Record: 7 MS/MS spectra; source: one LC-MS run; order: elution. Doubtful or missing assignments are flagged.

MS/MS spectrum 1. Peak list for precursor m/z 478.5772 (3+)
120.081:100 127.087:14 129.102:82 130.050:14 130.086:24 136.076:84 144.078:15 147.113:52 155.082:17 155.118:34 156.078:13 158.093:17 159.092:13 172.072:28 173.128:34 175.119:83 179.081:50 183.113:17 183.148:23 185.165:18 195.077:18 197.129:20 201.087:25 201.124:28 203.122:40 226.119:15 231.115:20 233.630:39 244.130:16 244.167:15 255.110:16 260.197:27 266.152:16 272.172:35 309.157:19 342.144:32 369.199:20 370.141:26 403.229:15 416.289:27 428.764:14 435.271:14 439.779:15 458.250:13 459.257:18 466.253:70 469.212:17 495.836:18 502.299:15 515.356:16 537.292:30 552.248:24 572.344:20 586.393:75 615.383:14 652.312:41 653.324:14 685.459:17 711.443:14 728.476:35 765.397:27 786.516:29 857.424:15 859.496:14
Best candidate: [+43.0058]-YYVTVIDAPGHR
Certainty: 85%
Next best: none in contention
Modifications: carbamylation on the N-terminus
Residues the ladder does not order: Y1-Y2, T4-V5, G10-H11
Assignments: 175.12 is y1; 369.20 is y3; 466.25 is y4; 233.63 is y4(2+); 537.29 is y5; 652.31 is y6; 765.40 is y7; 370.14 is b2; 469.21 is b3; 158.09 is y1-NH3; 552.25 is b4-H2O; 179.08 is a1; 342.14 is a2; 226.12 is internal APG; 136.08 is immonium Y

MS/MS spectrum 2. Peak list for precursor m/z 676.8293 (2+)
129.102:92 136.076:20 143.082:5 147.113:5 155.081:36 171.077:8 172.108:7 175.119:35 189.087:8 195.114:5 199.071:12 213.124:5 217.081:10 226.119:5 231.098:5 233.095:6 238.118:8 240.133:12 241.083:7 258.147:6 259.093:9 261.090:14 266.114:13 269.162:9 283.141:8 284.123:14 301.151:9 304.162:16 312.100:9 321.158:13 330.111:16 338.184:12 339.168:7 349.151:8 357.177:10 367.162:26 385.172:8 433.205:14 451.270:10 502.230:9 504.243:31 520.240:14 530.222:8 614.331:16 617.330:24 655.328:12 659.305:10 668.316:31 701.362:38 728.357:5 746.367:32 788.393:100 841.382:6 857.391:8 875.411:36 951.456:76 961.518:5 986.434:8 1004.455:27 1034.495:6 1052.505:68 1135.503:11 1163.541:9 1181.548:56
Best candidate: [+43.0058]-KETYSSYIYR
Certainty: 90%
Next best: none in contention
Modifications: carbamylation on the N-terminus
Residues the ladder does not order: none
Assignments: 175.12 is y1; 338.18 is y2; 451.27 is y3; 614.33 is y4; 701.36 is y5; 788.39 is y6; 951.46 is y7; 1052.51 is y8; 1181.55 is y9; 172.11 is b1; 301.15 is b2; 321.16 is y2-NH3; 1034.50 is y8-H2O; 1163.54 is y9-H2O; 283.14 is b2-H2O; 284.12 is b2-NH3; 385.17 is b3-NH3; 668.32 is parent-NH3(2+); 231.10 is internal ET; 136.08 is immonium Y

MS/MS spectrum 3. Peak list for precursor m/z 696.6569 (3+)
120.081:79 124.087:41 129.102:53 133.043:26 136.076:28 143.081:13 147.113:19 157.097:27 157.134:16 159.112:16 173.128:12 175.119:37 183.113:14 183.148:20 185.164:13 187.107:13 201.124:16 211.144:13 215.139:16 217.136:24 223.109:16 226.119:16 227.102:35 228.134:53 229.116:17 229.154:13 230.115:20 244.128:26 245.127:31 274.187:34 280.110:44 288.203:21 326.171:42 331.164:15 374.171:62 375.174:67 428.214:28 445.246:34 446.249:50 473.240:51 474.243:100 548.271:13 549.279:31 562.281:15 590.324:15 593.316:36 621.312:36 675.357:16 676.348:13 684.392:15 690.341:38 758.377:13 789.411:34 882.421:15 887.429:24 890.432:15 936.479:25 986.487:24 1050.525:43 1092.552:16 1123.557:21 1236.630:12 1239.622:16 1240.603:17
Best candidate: C[+57.0215]FDDAEIIHVEGDVNPTR via the M+1 peak
Certainty: 90%
Next best: none in contention
Modifications: carbamidomethylation on C1
Residues the ladder does not order: C1-F2, D3-E6, G12-T17
Assignments: 175.12 is y1; 758.38 is y7; 887.43 is y8; 986.49 is y9; 1123.56 is y10; 562.28 is y10(2+); 1236.63 is y11; 675.36 is y12(2+); 890.43 is y16(2+); 133.04 is a1; 280.11 is a2; 120.08 is immonium F

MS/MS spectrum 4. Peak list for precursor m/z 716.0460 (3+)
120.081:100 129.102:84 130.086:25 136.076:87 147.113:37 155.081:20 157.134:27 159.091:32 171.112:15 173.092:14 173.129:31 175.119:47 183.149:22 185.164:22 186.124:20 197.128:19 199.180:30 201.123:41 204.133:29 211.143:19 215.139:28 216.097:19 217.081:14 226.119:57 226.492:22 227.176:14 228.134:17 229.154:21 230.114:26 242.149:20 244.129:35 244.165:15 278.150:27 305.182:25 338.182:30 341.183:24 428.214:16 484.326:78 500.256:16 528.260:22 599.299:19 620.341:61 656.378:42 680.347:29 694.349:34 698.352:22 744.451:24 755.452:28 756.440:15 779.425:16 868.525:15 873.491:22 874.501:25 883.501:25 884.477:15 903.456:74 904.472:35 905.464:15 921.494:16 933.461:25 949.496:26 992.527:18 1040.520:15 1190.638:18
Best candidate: ATIQVYEETAGVQVGDPVLR via the M+1 peak
Certainty: 90%
Next best: none in contention
Modifications: none
Residues the ladder does not order: A1-T2, I3-V12, G15-D16, P17-L19
Assignments: 175.12 is y1; 484.33 is y4; 656.38 is y6; 755.45 is y7; 883.50 is y8; 173.09 is b2; 155.08 is b2-H2O; 136.08 is immonium Y

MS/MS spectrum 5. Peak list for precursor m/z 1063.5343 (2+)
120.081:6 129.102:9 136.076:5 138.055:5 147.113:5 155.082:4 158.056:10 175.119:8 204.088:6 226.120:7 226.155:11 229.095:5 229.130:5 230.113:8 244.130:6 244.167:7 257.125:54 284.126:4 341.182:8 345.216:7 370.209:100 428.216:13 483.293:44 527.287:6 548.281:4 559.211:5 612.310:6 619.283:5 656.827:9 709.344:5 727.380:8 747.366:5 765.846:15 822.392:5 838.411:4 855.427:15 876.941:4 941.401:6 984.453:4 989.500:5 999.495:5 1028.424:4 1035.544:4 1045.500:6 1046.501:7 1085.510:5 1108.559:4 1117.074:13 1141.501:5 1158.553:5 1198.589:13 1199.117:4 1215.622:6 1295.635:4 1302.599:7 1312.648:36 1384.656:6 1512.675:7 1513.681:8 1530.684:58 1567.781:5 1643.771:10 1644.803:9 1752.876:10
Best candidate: [+43.0058]-NVLLLPMGSSTDGAHSINEK
Certainty: 90%
Next best: none in contention
Modifications: carbamylation on the N-terminus
Residues the ladder does not order: P6-M7, G8-S9, S10-D12, G13-A14, H15-E19
Assignments: 147.11 is y1; 727.38 is y6; 855.43 is y8; 1158.55 is y11; 1302.60 is y13; 1530.68 is y15; 765.85 is y15(2+); 1643.77 is y16; 822.39 is y16(2+); 158.06 is b1; 257.13 is b2; 370.21 is b3; 483.29 is b4; 129.10 is y1-H2O; 838.41 is y8-NH3; 1141.50 is y11-NH3; 1512.68 is y15-H2O; 1513.68 is y15-NH3; 229.13 is a2

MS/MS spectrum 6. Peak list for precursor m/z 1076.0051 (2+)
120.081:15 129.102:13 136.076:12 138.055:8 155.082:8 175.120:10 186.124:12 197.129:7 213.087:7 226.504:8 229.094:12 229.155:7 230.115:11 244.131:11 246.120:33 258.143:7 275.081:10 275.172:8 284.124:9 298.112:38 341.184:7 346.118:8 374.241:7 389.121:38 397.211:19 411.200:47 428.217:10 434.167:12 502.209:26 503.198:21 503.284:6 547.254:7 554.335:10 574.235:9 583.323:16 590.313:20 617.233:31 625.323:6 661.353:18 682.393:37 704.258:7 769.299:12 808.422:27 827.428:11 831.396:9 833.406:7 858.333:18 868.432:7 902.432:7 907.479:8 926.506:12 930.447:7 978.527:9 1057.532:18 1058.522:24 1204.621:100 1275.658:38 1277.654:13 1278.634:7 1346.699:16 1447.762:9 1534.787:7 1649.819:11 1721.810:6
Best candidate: [+43.0058]-ANC[+57.0215]IDSTAAPEAVFASEVQK
Certainty: 90%
Next best: none in contention
Modifications: carbamylation on the N-terminus and carbamidomethylation on C3
Residues the ladder does not order: A1-N2, P10-E11, Q19-K20
Assignments: 275.17 is y2; 374.24 is y3; 503.28 is y4; 590.31 is y5; 661.35 is y6; 808.42 is y7; 907.48 is y8; 978.53 is y9; 1204.62 is y11; 1275.66 is y12; 1346.70 is y13; 1447.76 is y14; 1534.79 is y15; 1649.82 is y16; 229.09 is b2; 389.12 is b3; 502.21 is b4; 617.23 is b5; 704.26 is b6; 129.10 is y1-H2O; 258.14 is y2-NH3; 858.33 is b8-H2O; 244.13 is internal TAA; 275.08 is internal NC[+57.0215]; 341.18 is internal TAAP; 397.21 is internal PEAV; 120.08 is immonium F

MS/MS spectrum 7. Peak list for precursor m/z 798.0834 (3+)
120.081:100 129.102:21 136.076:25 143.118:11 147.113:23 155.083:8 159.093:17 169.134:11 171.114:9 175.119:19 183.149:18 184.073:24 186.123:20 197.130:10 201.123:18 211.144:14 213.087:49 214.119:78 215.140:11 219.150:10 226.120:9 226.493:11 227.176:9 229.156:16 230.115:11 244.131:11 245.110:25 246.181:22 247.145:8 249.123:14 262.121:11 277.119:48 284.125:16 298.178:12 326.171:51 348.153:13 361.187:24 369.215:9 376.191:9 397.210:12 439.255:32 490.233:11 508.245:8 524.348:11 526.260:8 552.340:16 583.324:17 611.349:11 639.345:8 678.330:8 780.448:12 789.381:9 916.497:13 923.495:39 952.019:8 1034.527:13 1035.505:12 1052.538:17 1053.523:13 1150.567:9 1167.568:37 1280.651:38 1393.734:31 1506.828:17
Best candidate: [+43.0058]-AVFEAPDILLLDEPTNHLDVK
Certainty: 80%
Next best: none in contention
Assignments: 147.11 is y1; 246.18 is y2; 611.35 is y5; 923.50 is y8; 1052.54 is y9; 1167.57 is y10; 1280.65 is y11; 1393.73 is y12; 1506.83 is y13; 916.50 is y16(2+); 952.02 is y17(2+); 214.12 is b2; 361.19 is b3; 490.23 is b4; 129.10 is y1-H2O; 229.16 is y2-NH3; 1034.53 is y9-H2O; 1035.51 is y9-NH3; 186.12 is a2; 213.09 is internal PD; 219.15 is internal VF-CO; 227.18 is internal IL; 247.15 is internal VF; 249.12 is internal FE-CO; 277.12 is internal FE; 284.13 is internal APD; 326.17 is internal PDI; 348.15 is internal FEA; 397.21 is internal APDI; 439.26 is internal PDIL; 552.34 is internal PDILL; 120.08 is immonium F

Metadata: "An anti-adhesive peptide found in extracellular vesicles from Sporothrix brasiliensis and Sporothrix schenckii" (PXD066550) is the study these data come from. In terms of species, the sample is from Sporothrix sp. Extracellular vesicles were isolated from two sporotrichosis agents, Sporothrix brasiliensis and Sporothrix schenckii, grown on solid medium, and their protein cargo was characterised by label-free proteomics to find shared and species-specific components. Three biological replicates per species were run, mostly in technical duplicate. The digesting enzyme was trypsin. Acquisition: HCD on Orbitrap Exploris 480.